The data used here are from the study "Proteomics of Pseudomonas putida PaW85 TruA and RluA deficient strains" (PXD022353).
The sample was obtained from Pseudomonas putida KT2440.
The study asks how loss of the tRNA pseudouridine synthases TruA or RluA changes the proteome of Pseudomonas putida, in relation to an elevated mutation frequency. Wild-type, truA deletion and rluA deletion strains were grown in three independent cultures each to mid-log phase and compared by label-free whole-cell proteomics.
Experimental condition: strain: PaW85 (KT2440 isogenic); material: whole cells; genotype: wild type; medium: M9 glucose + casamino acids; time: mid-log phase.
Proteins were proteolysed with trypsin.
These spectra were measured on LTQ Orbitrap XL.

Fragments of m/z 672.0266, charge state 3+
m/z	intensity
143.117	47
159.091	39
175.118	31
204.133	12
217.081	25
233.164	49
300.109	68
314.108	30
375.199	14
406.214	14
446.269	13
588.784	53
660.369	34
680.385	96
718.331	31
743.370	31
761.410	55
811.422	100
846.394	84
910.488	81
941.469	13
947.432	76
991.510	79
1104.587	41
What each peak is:
- b(8)++, 406.21
- y(8), 660.37
- b(7), 680.39
- y(9), 761.41
- b(8), 811.42
- b(9), 910.49
- y(11), 991.51
- y(12), 1104.59
Peptide: GRAAPLNMVITETGAATAAAK [90%]
Modified residues: none; Theoretical neutral mass: 2013.0677 Da; Cleavages seen: 6 of 20; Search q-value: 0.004; Source protein: Glyceraldehyde-3-phosphate dehydrogenase (gapB, Q88KZ0); Location: 344-364; Taxon: Pseudomonas putida; Neutral mass: 2013.058 Da